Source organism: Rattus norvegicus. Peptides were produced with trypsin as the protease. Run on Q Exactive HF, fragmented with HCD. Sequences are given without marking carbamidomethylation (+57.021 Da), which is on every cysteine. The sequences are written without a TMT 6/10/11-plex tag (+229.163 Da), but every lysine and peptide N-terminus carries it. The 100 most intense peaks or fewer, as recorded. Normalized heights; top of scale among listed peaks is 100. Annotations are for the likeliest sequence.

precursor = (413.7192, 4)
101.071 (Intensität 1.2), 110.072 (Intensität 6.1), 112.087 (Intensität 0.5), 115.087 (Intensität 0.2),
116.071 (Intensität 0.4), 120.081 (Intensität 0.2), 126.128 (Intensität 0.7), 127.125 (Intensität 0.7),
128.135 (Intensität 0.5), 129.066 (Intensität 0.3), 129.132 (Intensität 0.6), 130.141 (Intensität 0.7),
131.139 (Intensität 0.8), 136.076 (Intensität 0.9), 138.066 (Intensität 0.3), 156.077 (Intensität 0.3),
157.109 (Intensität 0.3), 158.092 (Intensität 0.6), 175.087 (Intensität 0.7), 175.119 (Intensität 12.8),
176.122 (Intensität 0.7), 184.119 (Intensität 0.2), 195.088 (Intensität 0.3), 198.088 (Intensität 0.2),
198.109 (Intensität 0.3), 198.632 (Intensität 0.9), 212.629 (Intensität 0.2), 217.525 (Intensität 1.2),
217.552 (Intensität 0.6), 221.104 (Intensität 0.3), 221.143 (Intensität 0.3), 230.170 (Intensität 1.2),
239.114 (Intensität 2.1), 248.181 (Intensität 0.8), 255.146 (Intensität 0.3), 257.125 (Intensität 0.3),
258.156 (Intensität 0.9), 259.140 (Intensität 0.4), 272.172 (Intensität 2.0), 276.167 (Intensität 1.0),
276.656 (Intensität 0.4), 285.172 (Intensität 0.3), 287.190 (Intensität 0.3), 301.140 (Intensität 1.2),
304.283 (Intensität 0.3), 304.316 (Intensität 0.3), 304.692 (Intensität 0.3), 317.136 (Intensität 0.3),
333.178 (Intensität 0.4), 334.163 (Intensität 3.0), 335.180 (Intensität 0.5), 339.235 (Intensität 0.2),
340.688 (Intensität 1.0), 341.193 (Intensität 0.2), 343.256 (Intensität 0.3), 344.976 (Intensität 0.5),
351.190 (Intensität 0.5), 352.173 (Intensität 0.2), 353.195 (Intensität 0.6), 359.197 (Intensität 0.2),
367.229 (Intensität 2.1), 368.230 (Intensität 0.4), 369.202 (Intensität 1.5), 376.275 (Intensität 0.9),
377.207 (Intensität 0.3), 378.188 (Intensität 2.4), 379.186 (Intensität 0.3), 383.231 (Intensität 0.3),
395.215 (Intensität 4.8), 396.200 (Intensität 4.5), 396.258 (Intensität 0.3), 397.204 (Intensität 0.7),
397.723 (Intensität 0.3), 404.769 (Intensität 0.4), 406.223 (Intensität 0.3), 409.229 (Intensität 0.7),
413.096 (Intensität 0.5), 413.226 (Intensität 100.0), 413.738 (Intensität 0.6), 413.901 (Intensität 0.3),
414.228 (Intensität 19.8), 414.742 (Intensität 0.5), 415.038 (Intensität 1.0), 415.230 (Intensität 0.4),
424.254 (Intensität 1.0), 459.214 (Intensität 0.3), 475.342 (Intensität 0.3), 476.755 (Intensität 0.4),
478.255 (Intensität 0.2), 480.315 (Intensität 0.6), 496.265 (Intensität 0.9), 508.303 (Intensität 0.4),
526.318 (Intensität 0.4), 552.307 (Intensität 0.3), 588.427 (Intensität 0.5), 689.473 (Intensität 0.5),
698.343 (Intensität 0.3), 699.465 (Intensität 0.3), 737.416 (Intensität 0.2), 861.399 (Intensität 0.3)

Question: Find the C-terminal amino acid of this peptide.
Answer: That is arginine (R).

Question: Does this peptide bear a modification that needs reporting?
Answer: Yes. To be listed: oxidation on M10.

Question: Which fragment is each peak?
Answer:
101.071,imm Q
110.072,imm H
112.087,imm R-NH3
126.128,reporter ion
127.125,reporter ion
128.135,reporter ion
129.132,reporter ion
130.141,reporter ion
131.139,reporter ion
157.109,y1-H2O
158.092,y1-NH3
175.119,y1
176.122,y1 M+1
184.119,b1++
230.170,cleaved tag
258.156,y2-CH4SO
304.692,b3++
339.235,a1
367.229,b1
368.230,b1 M+1
395.215,y3-CH4SO
397.723,p-CH4SO++++
459.214,y3
476.755,b6++
480.315,b2
508.303,y4-CH4SO
737.416,b4

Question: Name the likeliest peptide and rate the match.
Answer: HLQENTQLHM[Oxidation]R
Est. probability: 98%
Also possible: none

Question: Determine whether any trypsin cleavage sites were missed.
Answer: No missed cleavages.